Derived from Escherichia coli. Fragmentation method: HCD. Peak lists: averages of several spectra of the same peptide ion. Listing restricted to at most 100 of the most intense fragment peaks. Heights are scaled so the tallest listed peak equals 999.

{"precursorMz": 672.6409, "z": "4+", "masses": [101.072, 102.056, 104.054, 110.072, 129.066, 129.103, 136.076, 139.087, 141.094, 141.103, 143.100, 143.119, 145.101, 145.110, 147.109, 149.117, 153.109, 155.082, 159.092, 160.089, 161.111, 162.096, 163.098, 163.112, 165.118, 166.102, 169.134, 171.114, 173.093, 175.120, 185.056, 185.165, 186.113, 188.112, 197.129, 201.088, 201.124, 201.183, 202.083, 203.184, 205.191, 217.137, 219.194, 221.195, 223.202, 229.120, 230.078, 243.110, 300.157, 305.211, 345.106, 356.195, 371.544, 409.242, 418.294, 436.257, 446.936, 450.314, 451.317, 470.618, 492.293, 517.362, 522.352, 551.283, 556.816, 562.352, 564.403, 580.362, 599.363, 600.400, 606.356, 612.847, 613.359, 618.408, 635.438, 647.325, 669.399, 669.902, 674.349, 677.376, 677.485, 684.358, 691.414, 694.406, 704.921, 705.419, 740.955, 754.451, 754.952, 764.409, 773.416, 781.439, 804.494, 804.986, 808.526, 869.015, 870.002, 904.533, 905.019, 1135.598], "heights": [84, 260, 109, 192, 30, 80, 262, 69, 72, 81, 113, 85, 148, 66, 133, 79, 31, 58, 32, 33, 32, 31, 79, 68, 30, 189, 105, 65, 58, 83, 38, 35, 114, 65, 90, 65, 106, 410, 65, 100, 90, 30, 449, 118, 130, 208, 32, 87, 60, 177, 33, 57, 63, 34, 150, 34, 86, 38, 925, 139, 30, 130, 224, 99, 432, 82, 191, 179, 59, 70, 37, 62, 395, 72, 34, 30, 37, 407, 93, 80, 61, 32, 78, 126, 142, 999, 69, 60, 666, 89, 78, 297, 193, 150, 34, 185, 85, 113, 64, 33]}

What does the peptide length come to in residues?
Number of residues: 16.

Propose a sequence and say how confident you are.
[iTRAQ8plex]-MN[Deamidated]K[iTRAQ8plex]EILAVVEAVSNEK[iTRAQ8plex], 0.99

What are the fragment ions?
102.06  imm E
104.05  imm M
143.12  internal-AV-CO
171.11  internal-AV
173.09  internal-EA-CO
201.09  internal-EA
201.12  internal-VE-CO
202.08  internal-SN
229.12  internal-VE
300.16  internal-VEA
305.21  cleaved tag
436.26  b1+
451.32  y1+
492.29  b3++
551.28  b2+
556.82  b4++
562.35  y2-H2O+
580.36  y2+
613.36  b5++
669.90  b6++
677.38  y3-NH3+
694.41  y3+
705.42  b7++
754.95  b8++
764.41  y4-NH3+
781.44  y4+
804.49  b9++
804.99  b9++ M+1
869.02  b10++
904.53  b11++

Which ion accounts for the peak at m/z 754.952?
The signal at m/z 754.952 is annotated b8++: the first 8 residues (MNKEILAV), charge 2+.

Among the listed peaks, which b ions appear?
b1, b2, b3, b4, b5, b6, b7, b8, b9, b10 and b11.